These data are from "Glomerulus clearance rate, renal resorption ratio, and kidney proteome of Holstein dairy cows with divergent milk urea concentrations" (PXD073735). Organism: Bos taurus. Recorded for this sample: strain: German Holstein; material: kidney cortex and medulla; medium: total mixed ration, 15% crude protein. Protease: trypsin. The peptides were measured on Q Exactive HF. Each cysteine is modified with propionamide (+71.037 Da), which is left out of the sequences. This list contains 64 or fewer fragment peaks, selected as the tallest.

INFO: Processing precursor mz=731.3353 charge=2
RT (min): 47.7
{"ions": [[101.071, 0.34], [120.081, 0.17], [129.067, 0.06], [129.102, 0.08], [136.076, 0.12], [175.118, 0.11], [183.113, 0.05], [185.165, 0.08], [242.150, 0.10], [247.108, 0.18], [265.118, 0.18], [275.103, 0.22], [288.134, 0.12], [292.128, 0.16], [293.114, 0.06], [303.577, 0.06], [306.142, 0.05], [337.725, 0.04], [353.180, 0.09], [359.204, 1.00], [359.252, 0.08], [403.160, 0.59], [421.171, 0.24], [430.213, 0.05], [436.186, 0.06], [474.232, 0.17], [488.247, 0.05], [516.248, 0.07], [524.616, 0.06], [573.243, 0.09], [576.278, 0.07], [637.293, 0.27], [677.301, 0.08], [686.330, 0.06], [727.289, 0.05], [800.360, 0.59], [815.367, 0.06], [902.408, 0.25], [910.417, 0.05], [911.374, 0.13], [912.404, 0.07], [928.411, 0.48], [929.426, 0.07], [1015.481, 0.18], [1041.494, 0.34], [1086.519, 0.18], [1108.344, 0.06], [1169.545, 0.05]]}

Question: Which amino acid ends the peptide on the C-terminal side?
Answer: R, that is, arginine.

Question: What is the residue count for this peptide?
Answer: It contains 11 residues.

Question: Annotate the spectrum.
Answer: 101.071: imm. Q, 136.076: imm. Y, 175.118: y1, 242.150: int(QL), 265.118: a2, 275.103: b2-H2O, 292.128: int(YQ), 293.114: b2, 359.204: y3, 403.160: b3-H2O, 421.171: b3, 474.232: y4, 516.248: b4-H2O, 576.278: y9-H2O++, 637.293: y5, 800.360: y6, 910.417: y7-H2O, 911.374: y7-NH3, 928.411: y7, 1041.494: y8, 1169.545: y9

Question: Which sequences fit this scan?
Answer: EYQLQYYDPSR (99%)
Probably co-isolated: GTFAALSELHCDK/2 at m/z 731.85, with 306.142: b3, 436.186: y3, 573.243: y4, 686.330: y5, 815.367: y6, 902.408: y7, 1015.481: y8, 1086.519: y9